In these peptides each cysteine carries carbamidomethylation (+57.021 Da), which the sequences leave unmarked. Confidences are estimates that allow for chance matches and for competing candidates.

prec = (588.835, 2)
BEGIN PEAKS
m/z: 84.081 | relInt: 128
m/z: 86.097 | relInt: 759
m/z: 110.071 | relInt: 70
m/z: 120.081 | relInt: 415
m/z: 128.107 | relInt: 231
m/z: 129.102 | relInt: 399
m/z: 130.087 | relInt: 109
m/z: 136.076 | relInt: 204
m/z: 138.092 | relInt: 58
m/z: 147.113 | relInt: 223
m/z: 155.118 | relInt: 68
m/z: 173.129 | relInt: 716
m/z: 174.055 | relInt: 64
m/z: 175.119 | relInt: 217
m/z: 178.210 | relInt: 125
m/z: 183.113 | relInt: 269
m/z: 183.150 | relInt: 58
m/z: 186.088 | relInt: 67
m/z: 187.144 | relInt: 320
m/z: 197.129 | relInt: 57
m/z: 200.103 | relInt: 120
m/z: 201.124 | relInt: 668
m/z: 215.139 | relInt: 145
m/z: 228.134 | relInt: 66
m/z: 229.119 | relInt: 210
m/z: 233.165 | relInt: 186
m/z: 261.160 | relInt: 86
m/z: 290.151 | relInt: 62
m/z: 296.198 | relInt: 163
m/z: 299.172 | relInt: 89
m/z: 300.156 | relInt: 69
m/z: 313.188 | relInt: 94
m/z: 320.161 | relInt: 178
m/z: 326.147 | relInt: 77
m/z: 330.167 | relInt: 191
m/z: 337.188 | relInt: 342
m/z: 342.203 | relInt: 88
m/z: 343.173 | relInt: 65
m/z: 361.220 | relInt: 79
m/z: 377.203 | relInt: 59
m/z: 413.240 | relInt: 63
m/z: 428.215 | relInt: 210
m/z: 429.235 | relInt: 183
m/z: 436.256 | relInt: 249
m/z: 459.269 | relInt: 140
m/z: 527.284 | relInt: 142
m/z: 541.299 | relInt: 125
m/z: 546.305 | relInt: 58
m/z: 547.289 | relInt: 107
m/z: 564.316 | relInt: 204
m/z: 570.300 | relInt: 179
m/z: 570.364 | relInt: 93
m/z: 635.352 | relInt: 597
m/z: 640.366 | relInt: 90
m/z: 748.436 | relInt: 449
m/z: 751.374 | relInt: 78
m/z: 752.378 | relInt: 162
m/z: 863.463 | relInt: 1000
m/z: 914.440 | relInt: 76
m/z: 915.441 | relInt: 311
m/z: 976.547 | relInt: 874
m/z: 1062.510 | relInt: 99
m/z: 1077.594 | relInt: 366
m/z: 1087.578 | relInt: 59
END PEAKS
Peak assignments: none made
Proposed sequence: not identified

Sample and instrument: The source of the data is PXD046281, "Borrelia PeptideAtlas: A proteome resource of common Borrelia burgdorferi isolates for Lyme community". Taxon: Borreliella burgdorferi. Sample details: run type: fraction series; strain: B31-5A4; extract: total proteome, high pH reversed-phase fractionation; fraction: fraction 9.